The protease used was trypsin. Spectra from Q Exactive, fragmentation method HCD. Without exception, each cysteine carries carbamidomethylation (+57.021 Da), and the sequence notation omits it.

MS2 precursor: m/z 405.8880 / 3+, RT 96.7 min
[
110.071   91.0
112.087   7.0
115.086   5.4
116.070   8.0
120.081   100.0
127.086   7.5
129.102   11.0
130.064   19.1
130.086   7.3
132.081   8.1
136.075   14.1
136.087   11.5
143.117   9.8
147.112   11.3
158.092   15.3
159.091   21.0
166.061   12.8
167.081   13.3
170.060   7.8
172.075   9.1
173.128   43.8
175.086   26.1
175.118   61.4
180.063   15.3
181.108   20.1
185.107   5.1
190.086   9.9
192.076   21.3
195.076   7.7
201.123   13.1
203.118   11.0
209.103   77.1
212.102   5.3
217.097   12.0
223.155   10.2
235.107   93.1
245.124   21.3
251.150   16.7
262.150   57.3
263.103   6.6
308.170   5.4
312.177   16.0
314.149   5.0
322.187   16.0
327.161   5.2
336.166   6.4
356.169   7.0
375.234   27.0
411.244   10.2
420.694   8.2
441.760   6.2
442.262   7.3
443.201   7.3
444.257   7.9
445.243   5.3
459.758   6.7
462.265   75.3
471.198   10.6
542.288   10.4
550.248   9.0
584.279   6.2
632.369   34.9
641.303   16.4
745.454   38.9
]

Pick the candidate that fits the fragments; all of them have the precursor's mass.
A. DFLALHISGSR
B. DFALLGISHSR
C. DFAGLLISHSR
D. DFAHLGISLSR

D, peptide DFAHLGISLSR. Count of matched b and y ions: 3 for A, 4 for B, 4 for C and 11 for D.

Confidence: secure, 99%
Fragment ions: 110.07 (immonium H) | 112.09 (immonium R-NH3) | 120.08 (immonium F) | 158.09 (y1-NH3) | 173.13 (int. IS-CO) | 175.12 (y1) | 181.11 (int. AH-CO) | 201.12 (int. IS) | 209.10 (int. AH) | 223.16 (int. HL-CO) | 235.11 (a2) | 245.12 (y2-NH3) | 251.15 (int. HL) | 262.15 (y2) | 263.10 (b2) | 308.17 (int. HLG) | 322.19 (int. AHL) | 356.17 (int. FAH) | 375.23 (y3) | 441.76 (y8^2) | 443.20 (a4) | 444.26 (y4-H2O) | 445.24 (y4-NH3) | 462.27 (y4) | 471.20 (b4) | 584.28 (b5) | 632.37 (y6) | 641.30 (b6) | 745.45 (y7)